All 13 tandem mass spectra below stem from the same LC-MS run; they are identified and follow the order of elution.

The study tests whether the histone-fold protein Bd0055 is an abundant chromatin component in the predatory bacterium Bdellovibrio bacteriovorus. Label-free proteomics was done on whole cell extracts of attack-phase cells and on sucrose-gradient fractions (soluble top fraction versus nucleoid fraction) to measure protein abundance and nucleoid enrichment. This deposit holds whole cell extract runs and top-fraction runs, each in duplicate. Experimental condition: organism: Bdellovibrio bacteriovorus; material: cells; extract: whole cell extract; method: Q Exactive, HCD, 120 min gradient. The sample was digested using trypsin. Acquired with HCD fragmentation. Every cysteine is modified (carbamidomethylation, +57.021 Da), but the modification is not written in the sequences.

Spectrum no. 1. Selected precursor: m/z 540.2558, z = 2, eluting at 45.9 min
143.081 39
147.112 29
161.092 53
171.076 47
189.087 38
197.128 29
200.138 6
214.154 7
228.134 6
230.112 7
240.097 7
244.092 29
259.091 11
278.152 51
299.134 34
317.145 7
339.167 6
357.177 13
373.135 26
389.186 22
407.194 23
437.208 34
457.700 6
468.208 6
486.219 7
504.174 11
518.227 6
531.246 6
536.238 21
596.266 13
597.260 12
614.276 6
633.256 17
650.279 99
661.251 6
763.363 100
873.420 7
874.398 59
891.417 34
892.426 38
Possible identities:
#1 STQINEEMK - 99%
Annotation: 763.363 is y6, 650.279 is y5, 874.398 is y7-NH3, 161.092 is a2, 278.152 is y2, 171.076 is b2-H2O, 189.087 is b2, 892.426 is y7 13C, 437.208 is y7-H2O++, 891.417 is y7, 299.134 is b3-H2O, 147.112 is y1, 244.092 is internal NE, 373.135 is internal NEE, 407.194 is y3, 389.186 is y3-H2O, 536.238 is y4, 633.256 is y5-NH3, 357.177 is internal INE, 259.091 is internal EE, 504.174 is internal NEEM, 230.112 is internal TQ, 486.219 is internal INEE, 873.420 is y7-H2O, 317.145 is b3, 531.246 is prec-H2O++, 200.138 is internal IN-CO, 228.134 is internal IN, 339.167 is internal INE-H2O, 518.227 is y4-H2O

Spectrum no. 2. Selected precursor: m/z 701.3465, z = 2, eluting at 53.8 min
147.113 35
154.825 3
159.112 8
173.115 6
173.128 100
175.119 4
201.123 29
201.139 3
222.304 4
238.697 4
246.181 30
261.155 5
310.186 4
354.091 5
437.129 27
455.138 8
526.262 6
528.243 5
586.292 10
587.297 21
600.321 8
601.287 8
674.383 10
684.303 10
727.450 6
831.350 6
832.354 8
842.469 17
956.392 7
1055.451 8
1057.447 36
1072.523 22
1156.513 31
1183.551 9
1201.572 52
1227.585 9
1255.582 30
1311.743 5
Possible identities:
#1 SIEDDDRPEVVK - 99%
Taxon: Bdellovibrio bacteriovorus
Annotation: 173.128 is a2, 1201.572 is y10, 1057.447 is b9, 147.113 is y1, 1156.513 is b10, 1255.582 is b11, 246.181 is y2, 201.123 is b2, 1072.523 is y9, 842.469 is y7, 1183.551 is y10-H2O, 1227.585 is a11, 601.287 is y10++, 727.450 is y6, 831.350 is b7

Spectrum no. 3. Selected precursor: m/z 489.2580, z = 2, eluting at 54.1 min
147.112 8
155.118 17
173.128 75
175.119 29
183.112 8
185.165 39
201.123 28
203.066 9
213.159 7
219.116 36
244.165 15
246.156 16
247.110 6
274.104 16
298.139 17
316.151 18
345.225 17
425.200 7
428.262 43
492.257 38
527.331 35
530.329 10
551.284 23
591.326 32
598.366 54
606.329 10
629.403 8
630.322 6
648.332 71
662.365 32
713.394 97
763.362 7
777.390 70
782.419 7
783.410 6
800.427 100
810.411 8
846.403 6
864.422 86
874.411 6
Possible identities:
#1 LSDAVM[Oxidation]VAR - 99%
Taxon: Bdellovibrio bacteriovorus
Annotation: 800.427 is y8-CH4SO, 713.394 is y7-CH4SO, 864.422 is y8, 173.128 is a2, 777.390 is y7, 598.366 is y6-CH4SO, 428.262 is y4-CH4SO, 492.257 is y4, 219.116 is internal VM[Oxidation]-CO, 527.331 is y5-CH4SO, 662.365 is y6, 591.326 is y5, 175.119 is y1, 201.123 is b2, 316.151 is b3, 345.225 is y3, 298.139 is b3-H2O, 246.156 is y2, 274.104 is internal SDA, 203.066 is internal SD, 183.112 is b2-H2O, 846.403 is y8-H2O, 247.110 is internal VM[Oxidation]

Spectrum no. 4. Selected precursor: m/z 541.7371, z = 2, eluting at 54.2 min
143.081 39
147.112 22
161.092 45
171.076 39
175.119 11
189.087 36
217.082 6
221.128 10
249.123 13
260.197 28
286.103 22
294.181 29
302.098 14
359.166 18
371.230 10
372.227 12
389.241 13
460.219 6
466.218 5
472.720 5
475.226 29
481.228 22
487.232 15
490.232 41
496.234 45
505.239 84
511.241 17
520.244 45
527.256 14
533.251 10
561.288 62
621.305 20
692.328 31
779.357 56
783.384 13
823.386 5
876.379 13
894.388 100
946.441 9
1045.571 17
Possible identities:
#1 STDSMGDELK - 99%
Taxon: Bdellovibrio bacteriovorus
Annotation: 894.388 is y8, 561.288 is y5, 779.357 is y7, 161.092 is a2, 171.076 is b2-H2O, 189.087 is b2, 692.328 is y6, 260.197 is y2, 147.112 is y1, 286.103 is b3-H2O, 302.098 is internal GDE, 876.379 is y8-H2O, 389.241 is y3, 371.230 is y3-H2O, 217.082 is internal TD

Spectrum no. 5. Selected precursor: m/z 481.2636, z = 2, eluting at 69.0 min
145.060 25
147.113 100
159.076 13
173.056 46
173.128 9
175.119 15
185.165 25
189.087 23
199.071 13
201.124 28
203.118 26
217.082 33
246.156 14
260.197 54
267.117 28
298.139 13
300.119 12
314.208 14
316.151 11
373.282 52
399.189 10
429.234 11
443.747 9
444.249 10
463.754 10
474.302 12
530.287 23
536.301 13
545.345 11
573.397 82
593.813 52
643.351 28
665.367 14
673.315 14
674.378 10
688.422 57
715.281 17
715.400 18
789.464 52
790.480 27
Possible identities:
#1 GDTDTVLLK - 99%
Taxon: Bdellovibrio bacteriovorus
Annotation: 147.113 is y1, 573.397 is y5, 688.422 is y6, 260.197 is y2, 373.282 is y3, 173.056 is b2, 217.082 is internal DT, 201.124 is internal TV, 145.060 is a2, 189.087 is internal DT-CO, 314.208 is internal TVL, 199.071 is internal DT-H2O, 298.139 is internal DTV-H2O, 316.151 is internal DTV, 429.234 is internal DTVL, 444.249 is y8-H2O++ 13C, 443.747 is y8-H2O++, 173.128 is internal TV-CO

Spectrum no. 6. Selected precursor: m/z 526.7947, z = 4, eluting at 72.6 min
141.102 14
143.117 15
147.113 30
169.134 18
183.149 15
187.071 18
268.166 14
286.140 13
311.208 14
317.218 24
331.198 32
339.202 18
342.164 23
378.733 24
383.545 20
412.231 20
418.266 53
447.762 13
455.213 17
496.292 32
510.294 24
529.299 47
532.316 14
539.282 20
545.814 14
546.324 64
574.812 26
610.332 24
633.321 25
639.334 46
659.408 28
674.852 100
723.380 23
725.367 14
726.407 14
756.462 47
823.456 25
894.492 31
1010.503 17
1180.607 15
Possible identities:
#1 APGIVYRHPVEEPLQTGIK - 99%
Taxon: Bdellovibrio bacteriovorus
Annotation: 674.852 is b12++, 546.324 is y5, 418.266 is y4, 529.299 is y5-NH3, 756.462 is y7, 894.492 is b8, 147.113 is y1, 659.408 is y6, 378.733 is y7++, 610.332 is b11++, 317.218 is y3, 723.380 is b13++, 339.202 is b4, 455.213 is internal PVEE, 545.814 is b10++, 311.208 is a4, 141.102 is a2, 268.166 is internal PGI

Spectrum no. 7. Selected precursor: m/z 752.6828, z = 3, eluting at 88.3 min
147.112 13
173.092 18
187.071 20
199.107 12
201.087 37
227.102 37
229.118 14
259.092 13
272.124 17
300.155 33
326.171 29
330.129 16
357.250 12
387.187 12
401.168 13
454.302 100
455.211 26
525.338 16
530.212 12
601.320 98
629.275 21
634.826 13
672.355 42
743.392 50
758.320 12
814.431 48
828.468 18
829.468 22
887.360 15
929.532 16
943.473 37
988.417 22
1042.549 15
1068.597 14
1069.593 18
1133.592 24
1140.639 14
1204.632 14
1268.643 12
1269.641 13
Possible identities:
#1 AEAEEVEETPEVEAAAPVEEK - 99%
Taxon: Bdellovibrio bacteriovorus
Annotation: 601.320 is y5, 743.392 is y7, 814.431 is y8, 672.355 is y6, 227.102 is internal PE, 943.473 is y9, 201.087 is b2, 300.155 is internal VEA, 326.171 is internal PEV, 455.211 is internal PEVE, 988.417 is b9, 629.275 is b6, 173.092 is a2, 272.124 is b3, 330.129 is internal EAE, 1042.549 is y10, 887.360 is b8, 229.118 is internal EV, 401.168 is b4, 1269.641 is y12 13C, 259.092 is internal EE, 634.826 is y12++, 147.112 is y1, 199.107 is internal TP, 758.320 is b7, 1268.643 is y12, 530.212 is b5, 387.187 is y3-H2O

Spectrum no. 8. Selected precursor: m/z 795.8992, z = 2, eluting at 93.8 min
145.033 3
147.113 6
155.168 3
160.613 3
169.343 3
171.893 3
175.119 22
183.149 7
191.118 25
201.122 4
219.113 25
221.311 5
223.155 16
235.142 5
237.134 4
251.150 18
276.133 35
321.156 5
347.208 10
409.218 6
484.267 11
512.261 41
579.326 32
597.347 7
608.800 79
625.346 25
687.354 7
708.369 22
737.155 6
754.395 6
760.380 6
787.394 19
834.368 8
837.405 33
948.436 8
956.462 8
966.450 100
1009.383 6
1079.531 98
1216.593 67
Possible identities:
#1 AFGVHIEEEGLAYR - 99%
Annotation: 966.450 is y8, 1079.531 is y9, 608.800 is y10++, 1216.593 is y10, 512.261 is b5, 276.133 is b3, 837.405 is y7, 579.326 is y5, 191.118 is a2, 219.113 is b2, 625.346 is b6, 175.119 is y1, 708.369 is y6, 251.150 is internal HI, 223.155 is internal HI-CO, 484.267 is a5, 948.436 is y8-H2O, 597.347 is a6, 409.218 is y3, 760.380 is y13++, 321.156 is y2-NH3, 237.134 is internal VH

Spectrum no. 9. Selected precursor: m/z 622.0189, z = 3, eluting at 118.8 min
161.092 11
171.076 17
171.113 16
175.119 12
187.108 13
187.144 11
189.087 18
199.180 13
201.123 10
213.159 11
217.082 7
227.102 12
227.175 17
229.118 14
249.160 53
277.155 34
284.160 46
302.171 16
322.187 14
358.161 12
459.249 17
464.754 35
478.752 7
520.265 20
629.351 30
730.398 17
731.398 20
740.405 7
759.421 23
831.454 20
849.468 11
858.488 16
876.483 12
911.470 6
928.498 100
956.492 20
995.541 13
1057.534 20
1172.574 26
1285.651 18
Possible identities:
#1 IGTLNSLGLHVMSPIVGR - 90%
Taxon: Bdellovibrio bacteriovorus
Annotation: 759.421 is y7, 731.398 is y14-H2O++, 171.113 is b2, 858.488 is y8, 995.541 is y9, 175.119 is y1, 740.405 is y14++
Probably co-isolated: STLYILDEPTTGLHFR (3+), giving 189.087 is b2, 302.171 is b3, 322.187 is y2, 459.249 is y3, 629.351 is y5, 730.398 is y6, 928.498 is y8, 1057.534 is y9, 1172.574 is y10, 1285.651 is y11

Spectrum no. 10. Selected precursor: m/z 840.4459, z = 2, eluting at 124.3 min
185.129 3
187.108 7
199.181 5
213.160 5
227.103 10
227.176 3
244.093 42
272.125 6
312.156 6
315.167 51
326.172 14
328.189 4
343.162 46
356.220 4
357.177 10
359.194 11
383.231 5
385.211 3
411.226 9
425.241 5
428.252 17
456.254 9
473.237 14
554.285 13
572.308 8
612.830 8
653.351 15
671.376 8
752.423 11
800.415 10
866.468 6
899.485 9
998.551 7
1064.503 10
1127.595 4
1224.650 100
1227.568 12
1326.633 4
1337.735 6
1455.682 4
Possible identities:
#1 AGDVIPEVVEVVNPDK - 99%
Taxon: Bdellovibrio bacteriovorus
Annotation: 1224.650 is y11, 315.167 is a4, 343.162 is b4, 244.093 is b3, 653.351 is internal PEVVEV, 326.172 is internal PEV, 473.237 is y4, 554.285 is internal PEVVE, 359.194 is y3, 227.103 is internal PE, 800.415 is y7, 899.485 is y8, 572.308 is y5, 612.830 is y11++, 671.376 is y6, 998.551 is y9, 1337.735 is y12, 272.125 is internal GDV, 425.241 is internal DVIP, 213.160 is internal VI, 1127.595 is y10, 328.189 is internal DVI, 385.211 is internal GDVI
Probably co-isolated: ILEVYGELQGEFER (2+), giving 227.176 is b2, 356.220 is b3, 1064.503 is y9, 1227.568 is y10, 1326.633 is y11, 1455.682 is y12

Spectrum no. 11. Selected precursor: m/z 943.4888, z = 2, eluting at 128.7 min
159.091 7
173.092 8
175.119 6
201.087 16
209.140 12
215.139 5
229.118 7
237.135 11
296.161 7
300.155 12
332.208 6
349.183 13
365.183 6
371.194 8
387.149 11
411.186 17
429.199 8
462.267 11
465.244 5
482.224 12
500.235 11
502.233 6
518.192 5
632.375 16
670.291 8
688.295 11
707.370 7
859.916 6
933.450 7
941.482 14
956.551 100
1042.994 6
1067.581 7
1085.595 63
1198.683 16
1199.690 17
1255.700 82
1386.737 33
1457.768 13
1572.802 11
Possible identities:
#1 EALDAMGIEPNIGLISSR - 99%
Taxon: Bdellovibrio bacteriovorus
Annotation: 956.551 is y9, 1255.700 is y12, 1085.595 is y10, 1386.737 is y13, 1199.690 is y11 13C, 411.186 is b4-H2O, 632.375 is y6, 1198.683 is y11, 201.087 is b2, 349.183 is y3, 1457.768 is y14, 482.224 is b5-H2O, 300.155 is internal ALD, 688.295 is b7, 1572.802 is y15, 462.267 is y4, 500.235 is b5, 173.092 is a2, 429.199 is b4, 670.291 is b7-H2O, 371.194 is internal ALDA, 296.161 is b3-H2O, 229.118 is internal LD, 1067.581 is y10-H2O, 175.119 is y1

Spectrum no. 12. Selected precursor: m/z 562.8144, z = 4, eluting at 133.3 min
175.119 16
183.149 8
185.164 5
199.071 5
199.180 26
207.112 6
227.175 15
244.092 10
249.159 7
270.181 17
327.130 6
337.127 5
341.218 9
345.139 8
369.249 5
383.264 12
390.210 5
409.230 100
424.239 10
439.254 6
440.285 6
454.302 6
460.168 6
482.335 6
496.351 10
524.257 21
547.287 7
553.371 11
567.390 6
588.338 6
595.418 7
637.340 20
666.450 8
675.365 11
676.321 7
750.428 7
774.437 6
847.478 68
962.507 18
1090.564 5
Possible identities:
#1 IIVGLVAYLDTQDPLLDPHR - 99%
Taxon: Bdellovibrio bacteriovorus
Annotation: 409.230 is y3, 847.478 is y7, 199.180 is a2, 524.257 is y4, 637.340 is y5, 962.507 is y8, 270.181 is internal IVG, 175.119 is y1, 227.175 is b2, 383.264 is b4, 424.239 is y7++, 496.351 is b5, 244.092 is internal QD, 341.218 is internal GLVA, 345.139 is internal DTQ, 666.450 is b7, 750.428 is y6, 595.418 is b6, 439.254 is internal DPLL, 460.168 is internal DTQD, 327.130 is internal DTQ-H2O, 1090.564 is y9, 369.249 is internal VGLV

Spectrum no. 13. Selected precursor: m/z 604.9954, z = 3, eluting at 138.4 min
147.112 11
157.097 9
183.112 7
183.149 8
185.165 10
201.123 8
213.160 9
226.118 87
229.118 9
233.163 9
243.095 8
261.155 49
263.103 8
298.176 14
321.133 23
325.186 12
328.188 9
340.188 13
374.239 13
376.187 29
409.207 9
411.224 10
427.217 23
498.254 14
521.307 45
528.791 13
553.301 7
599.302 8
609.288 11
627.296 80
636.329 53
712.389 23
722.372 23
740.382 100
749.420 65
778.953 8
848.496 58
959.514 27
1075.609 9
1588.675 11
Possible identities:
#1 SPLEAELPQVLDFLNK - 99%
Taxon: Bdellovibrio bacteriovorus
Annotation: 740.382 is b7, 226.118 is internal PQ, 627.296 is b6, 749.420 is y6, 636.329 is y5, 261.155 is y2, 521.307 is y4, 376.187 is internal LDF, 959.514 is y8-NH3, 427.217 is b4, 722.372 is b7-H2O, 712.389 is a7, 298.176 is b3, 498.254 is b5, 528.791 is y9-NH3++, 340.188 is internal PLE, 374.239 is y3, 325.186 is internal PQV, 147.112 is y1, 609.288 is b6-H2O, 185.165 is internal VL-CO, 411.224 is internal PLEA, 328.188 is internal VLD, 157.097 is a2, 213.160 is internal VL, 409.207 is b4-H2O, 229.118 is internal LD, 263.103 is internal DF, 201.123 is internal LD-CO, 599.302 is a6, 553.301 is internal PQVLD